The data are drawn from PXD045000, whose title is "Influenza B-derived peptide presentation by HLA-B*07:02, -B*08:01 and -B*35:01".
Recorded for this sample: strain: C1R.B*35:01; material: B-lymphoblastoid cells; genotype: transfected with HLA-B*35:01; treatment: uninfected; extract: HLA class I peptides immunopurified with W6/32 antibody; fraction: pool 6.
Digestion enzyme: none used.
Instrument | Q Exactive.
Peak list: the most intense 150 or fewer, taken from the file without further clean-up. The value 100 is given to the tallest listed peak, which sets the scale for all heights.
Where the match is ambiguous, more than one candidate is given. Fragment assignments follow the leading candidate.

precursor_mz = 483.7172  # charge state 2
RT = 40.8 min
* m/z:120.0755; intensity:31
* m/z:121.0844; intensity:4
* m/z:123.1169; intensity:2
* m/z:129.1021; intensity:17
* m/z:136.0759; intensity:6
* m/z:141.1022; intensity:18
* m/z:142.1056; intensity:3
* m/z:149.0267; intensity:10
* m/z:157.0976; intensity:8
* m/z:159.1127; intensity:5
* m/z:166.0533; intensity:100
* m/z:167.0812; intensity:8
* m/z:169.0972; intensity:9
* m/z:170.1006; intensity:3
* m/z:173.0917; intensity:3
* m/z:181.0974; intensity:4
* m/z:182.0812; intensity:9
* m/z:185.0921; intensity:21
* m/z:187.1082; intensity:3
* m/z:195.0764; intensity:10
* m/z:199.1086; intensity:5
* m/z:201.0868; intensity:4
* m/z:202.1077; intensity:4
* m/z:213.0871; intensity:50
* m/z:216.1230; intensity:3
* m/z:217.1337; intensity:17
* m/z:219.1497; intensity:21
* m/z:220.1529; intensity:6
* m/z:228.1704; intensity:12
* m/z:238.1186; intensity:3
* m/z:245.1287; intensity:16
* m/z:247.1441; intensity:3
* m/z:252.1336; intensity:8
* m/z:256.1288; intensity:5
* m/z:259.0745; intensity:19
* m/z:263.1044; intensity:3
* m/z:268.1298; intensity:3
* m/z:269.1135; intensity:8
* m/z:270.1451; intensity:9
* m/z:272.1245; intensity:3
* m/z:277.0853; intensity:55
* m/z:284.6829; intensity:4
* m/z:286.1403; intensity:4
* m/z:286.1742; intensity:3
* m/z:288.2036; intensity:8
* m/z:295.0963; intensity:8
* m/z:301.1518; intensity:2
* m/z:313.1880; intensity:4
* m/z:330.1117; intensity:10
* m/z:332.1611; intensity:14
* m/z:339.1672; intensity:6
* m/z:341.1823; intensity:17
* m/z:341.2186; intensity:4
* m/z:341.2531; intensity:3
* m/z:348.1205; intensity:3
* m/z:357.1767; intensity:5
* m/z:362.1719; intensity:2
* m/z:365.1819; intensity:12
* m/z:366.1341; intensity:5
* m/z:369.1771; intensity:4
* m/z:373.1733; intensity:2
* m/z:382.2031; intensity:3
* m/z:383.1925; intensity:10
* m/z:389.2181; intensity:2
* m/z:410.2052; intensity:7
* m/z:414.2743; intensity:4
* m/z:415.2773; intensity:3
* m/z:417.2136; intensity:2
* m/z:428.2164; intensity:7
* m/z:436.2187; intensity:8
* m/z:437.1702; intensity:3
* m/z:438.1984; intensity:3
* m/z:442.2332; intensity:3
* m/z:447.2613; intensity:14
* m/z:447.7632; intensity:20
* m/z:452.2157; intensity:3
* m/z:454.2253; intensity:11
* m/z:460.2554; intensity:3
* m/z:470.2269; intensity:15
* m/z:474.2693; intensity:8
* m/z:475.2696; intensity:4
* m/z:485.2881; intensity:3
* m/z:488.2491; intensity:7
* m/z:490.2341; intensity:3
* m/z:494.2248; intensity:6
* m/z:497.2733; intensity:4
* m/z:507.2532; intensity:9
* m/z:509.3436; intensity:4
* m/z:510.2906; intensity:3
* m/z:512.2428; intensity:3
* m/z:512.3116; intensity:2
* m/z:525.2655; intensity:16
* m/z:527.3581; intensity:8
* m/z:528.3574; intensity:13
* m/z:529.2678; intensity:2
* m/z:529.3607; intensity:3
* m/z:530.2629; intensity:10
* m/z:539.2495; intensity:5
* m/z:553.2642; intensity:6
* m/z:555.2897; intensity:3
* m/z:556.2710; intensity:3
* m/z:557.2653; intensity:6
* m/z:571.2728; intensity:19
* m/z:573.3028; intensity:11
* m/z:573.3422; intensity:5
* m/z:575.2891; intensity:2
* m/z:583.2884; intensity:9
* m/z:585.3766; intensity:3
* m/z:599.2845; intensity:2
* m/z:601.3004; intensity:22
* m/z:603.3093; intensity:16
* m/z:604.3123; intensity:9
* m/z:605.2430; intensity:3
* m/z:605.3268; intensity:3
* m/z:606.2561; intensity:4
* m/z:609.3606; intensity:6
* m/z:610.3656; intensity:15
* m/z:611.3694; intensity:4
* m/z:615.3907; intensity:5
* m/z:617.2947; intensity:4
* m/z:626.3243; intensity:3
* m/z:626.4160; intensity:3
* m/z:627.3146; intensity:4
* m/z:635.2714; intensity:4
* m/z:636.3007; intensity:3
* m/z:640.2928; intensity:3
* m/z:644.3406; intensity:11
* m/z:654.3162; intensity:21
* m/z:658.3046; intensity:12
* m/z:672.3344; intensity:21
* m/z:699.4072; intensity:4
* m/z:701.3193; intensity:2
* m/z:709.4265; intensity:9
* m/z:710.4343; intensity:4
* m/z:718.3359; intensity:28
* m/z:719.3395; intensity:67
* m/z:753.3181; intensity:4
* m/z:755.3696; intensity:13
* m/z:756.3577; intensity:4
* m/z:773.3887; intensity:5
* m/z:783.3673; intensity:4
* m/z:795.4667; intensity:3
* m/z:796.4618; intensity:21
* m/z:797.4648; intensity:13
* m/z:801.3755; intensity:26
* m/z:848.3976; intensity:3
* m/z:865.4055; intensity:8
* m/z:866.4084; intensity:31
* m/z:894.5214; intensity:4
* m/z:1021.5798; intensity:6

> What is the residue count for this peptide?
Residue count: 9.

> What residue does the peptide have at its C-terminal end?
It is methionine (M).

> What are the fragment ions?
ion	m/z
y1 +M[+15.9949]	166.05
y2 +E	295.10
y3 +A	366.13
y4 +A	437.17
y6 +PT	635.27
b2 +FP	245.13
b3 +S	332.16
b5 +PT	530.26
b6 +A	601.30
b7 +A	672.33
b8 +E	801.38
y2-H2O	277.09
y3-H2O	348.12
y4-CH4SO	373.17
y6-CH4SO	571.27
y7-CH4SO	658.30
b6-H2O	583.29
b8-H2O	783.37
a2	217.13
a6	573.30
a7	644.34
a8	773.39
int(PTA-H2O)	252.13
int(SPT-H2O)	268.13
int(PTA)	270.15
int(AAE)	272.12
int(SPT)	286.14
int(PTAA)	341.18
int(SPTA)	357.18
int(PSPT)	383.19
int(PTAAE)	470.23
int(PSPTAA)	525.27

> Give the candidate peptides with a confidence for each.
  FPSPTAAEM[+15.9949]: near certain, 99%
Likely also present: APSVVKISY (2+), giving b2 169.10, y1 182.08, b3 256.13, y2 269.11, y4 510.29, y5 609.36, y7 795.47